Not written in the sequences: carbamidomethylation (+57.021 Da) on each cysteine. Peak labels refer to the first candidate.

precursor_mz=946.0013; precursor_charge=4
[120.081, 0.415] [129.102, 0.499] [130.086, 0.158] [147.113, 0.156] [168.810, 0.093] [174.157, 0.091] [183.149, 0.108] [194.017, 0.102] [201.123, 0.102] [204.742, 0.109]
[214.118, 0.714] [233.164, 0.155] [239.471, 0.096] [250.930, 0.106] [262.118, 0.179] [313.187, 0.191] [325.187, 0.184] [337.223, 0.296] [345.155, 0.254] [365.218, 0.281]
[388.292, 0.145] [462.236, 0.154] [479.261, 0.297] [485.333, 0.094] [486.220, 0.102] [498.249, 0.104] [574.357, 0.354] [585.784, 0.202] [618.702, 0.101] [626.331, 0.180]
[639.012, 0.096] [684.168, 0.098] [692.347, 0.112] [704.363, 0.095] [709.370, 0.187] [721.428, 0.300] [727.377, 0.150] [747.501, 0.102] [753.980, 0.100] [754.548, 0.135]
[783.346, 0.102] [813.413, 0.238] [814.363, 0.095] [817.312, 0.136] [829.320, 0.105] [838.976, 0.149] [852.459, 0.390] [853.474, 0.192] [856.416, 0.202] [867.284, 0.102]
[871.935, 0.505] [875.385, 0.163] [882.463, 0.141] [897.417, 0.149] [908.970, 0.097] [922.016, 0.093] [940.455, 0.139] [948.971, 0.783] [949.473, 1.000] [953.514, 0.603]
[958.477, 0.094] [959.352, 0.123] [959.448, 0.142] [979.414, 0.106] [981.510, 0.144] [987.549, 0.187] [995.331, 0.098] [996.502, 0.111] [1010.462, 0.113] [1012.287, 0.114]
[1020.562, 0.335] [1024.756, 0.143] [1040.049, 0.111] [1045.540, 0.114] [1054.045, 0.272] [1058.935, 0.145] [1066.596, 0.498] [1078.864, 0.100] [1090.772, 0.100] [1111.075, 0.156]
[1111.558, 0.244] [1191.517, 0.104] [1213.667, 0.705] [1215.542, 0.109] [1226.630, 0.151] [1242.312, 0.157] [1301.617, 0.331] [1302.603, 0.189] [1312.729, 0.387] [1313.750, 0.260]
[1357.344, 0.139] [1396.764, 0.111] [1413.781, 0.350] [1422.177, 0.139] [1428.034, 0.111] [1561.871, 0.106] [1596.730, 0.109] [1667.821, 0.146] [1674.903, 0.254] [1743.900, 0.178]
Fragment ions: imm F 120.08, y1-H2O 129.10, y1-NH3 130.09, y1 147.11, int(TV) 201.12, b2 214.12, int(NF) 262.12, b3 313.19, int(PIN) 325.19, int(PGPI) 365.22, y3 388.29, int(NFTV) 462.24, int(PGPIN) 479.26, int(NEEI) 486.22, y5 574.36, b10++ 585.78, int(PGPINF) 626.33, y6 721.43, b7 813.41, y7 852.46, b15++ 871.94, b17-NH3++ 940.46, b17++ 948.97, b17++ iso1 949.47, y8 953.51, b19++ 1054.05, y9 1066.60, y10 1213.67, b11 1301.62, y11 1312.73, y12-NH3 1396.76, y12 1413.78, y14 1674.90
Proposed sequence: VNVKNEEIDEMIKEAPGPINFTVFLTMFGEKLK
Est. probability: 90%
PTMs: none | Mass error: +6.4 ppm | Backbone bonds with an ion: 18 of 32 | Source protein: Myosin regulatory light chain 2, ventricular/cardiac muscle isoform (MYL2, P10916) | Protein positions: 59-91 | Precursor neutral mass: 3779.976 Da | Residues whose order the peaks leave open: V1-N2, K4-E7, I8-E10, I12-A15, P16-G17, P18-I19, N20-F21, G29-E30, K31-L32

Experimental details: The sample is from Homo sapiens. Recorded for this sample: clinical group: histologically normal; time: fetal; material: heart; extract: basic reversed-phase peptide fractionation; method: basic reversed-phase fractionation, LTQ Orbitrap Elite; fraction: 15. The protease used was trypsin. Peptides were fragmented with HCD.